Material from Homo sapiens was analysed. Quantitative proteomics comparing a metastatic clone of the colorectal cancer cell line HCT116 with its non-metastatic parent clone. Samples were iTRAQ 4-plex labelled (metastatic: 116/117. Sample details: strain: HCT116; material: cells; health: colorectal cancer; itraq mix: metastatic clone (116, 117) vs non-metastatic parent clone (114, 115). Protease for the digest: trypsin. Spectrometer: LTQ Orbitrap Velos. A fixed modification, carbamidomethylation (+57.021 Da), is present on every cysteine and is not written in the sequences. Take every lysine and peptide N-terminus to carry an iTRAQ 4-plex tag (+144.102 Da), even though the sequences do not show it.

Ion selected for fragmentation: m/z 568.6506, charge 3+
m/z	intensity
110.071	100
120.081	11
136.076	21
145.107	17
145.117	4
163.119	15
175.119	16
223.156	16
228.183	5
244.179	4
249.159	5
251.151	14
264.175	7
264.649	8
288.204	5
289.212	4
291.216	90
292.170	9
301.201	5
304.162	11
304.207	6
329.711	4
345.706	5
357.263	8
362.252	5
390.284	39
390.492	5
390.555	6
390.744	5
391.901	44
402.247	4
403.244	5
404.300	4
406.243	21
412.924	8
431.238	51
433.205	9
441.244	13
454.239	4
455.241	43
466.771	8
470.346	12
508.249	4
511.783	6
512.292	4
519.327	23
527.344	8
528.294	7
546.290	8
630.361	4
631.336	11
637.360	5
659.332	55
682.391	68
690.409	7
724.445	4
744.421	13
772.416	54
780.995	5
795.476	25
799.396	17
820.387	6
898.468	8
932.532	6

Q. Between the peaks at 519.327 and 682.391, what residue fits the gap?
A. Here the gap is 163.064, a match for tyrosine (Y) with its residue mass of 163.063.

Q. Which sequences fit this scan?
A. TGQPMIHIYLDK [99%]

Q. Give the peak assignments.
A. {"110.071": "imm. H", "136.076": "imm. Y", "145.107": "intact tag", "223.156": "IH-CO internal", "251.151": "IH internal", "291.216": "y1", "403.244": "a3", "406.243": "y2", "431.238": "b3", "455.241": "b7²⁺", "466.771": "y6²⁺", "511.783": "b8²⁺", "512.292": "b8²⁺+i", "519.327": "y3", "528.294": "b4", "631.336": "a5", "637.360": "y9²⁺", "659.332": "b5", "682.391": "y4", "744.421": "a6", "772.416": "b6", "795.476": "y5", "932.532": "y6"}